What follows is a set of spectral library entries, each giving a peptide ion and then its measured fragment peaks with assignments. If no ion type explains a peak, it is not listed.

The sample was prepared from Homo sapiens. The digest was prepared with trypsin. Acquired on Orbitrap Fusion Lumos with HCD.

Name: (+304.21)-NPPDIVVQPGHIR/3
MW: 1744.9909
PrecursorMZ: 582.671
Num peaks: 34
175.119 11 y1
223.155 3 internal HI-CO
228.134 4 internal VQ
251.150 3 internal HI
288.202 4 y2
290.171 9 y5 2+
292.140 7 internal PGH
305.214 5 cleaved tag
310.139 20 internal PPD
345.687 6 y6-NH3 2+
391.262 3 a1
405.224 4 internal PGHI
408.235 3 y3-NH3
419.257 73 b1
423.223 6 internal PPDI
425.261 3 y3
482.282 9 y4
516.310 5 b2
522.292 5 internal PPDIV
562.308 13 y5-NH3
579.335 100 y5
664.376 3 y12 2+
690.367 14 y6-NH3
707.393 35 y6
728.389 96 b4
789.435 4 y7-NH3
806.461 65 y7
841.473 56 b5
905.529 23 y8
940.540 22 b6
1018.612 6 y9
1039.608 5 b7
1133.639 7 y10
1230.692 4 y11
Assignment confidence: secure

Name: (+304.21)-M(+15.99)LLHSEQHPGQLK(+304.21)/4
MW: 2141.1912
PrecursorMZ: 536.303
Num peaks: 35
155.081 8 internal PG
283.140 42 internal PGQ
305.214 15 cleaved tag
396.223 8 internal PGQL
408.242 12 b4 2+
415.259 15 y5-NH3 2+
423.772 45 y5 2+
451.320 100 y1
451.758 10 b5 2+
452.250 32 b1
482.199 17 internal HSEQ
484.252 9 b10 3+
488.934 7 y10 3+
501.336 20 b2-CH4SO
507.274 11 b6-H2O 2+
516.279 18 b6 2+
520.306 12 p-CH4SO 4+
520.556 9 p-CH4SO 4+ M+1
564.404 59 y2
565.334 38 b2
571.303 7 b7-H2O 2+
580.308 55 b7 2+
614.420 34 b3-CH4SO
648.838 24 b8 2+
664.368 28 y9 2+
675.436 9 y3-NH3
678.418 32 b3
692.463 15 y3
732.457 9 y4-NH3
732.897 26 y10 2+
749.483 50 y4
815.476 8 b4
846.536 52 y5
1095.609 15 b7-CH4SO
1159.608 13 b7
Assignment confidence: secure